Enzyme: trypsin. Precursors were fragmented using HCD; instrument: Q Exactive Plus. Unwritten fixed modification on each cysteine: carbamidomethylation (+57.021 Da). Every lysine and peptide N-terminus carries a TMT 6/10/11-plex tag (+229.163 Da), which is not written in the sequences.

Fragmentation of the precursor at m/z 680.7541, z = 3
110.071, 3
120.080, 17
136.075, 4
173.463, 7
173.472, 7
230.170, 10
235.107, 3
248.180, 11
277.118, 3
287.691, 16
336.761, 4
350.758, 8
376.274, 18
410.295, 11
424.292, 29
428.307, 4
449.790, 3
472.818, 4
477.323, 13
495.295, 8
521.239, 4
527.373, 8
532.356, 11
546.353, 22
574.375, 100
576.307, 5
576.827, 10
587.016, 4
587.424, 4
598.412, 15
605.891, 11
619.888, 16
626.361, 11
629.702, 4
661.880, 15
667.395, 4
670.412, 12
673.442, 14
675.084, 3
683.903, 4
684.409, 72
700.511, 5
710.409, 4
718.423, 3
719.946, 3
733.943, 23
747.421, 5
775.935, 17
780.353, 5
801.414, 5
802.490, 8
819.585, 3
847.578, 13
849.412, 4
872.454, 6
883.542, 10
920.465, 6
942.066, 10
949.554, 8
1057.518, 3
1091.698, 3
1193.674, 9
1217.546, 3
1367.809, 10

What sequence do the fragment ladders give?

Precursor neutral mass is 2039.240 Da (m/z 680.7541, charge state 3+).

The y ladder begins at 19.018 (water plus a proton) and is read from the C-terminus:
y1 376.274: +357.256 = K(+229.16)
y2 477.323: +101.049 = T
y3 574.375: +97.052 = P
y4 673.442: +99.067 = V
y5 802.490: +129.048 = E
y6 949.554: +147.064 = F
y8 1193.674: +244.120 = a gap that could be F + P, or L/I + M
Remaining mass between the last y ion and MH+: 846.57 = an unresolved gap

b series, reading in from the N-terminus, initial value a proton (1.007):
b1 587.424: +586.417 = K(+229.16) with the terminal +229.16
b2 700.511: +113.087 = L/I
b3 847.578: +147.067 = F
b5 1091.698: +244.120 = a gap that could be F + P, or L/I + M
b7 1367.809: +276.111 = a gap that could be E + F

That gives KLF[244.120]FEVPTK; these steps do not settle the rest. Leu and Ile weigh the same, so both are written L.

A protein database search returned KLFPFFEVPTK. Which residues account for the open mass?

244.120 = PF (calculated 244.121)
Peptide mass: 2039.243 Da (calculated).

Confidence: very strong
Interpreted peaks:
120.080 → immonium F
230.170 → intact tag
277.118 → int(FE)
287.691 → y3²⁺
350.758 → b2²⁺
376.274 → y1
424.292 → b3²⁺
472.818 → b4²⁺
477.323 → y2
521.239 → int(PFFE)
546.353 → b5²⁺
574.375 → y3
587.424 → b1
619.888 → b6²⁺
673.442 → y4
675.084 → precursor-NH3³⁺
684.409 → b7²⁺
700.511 → b2
733.943 → b8²⁺
802.490 → y5
819.585 → a3
847.578 → b3
949.554 → y6
1091.698 → b5
1193.674 → y8
1367.809 → b7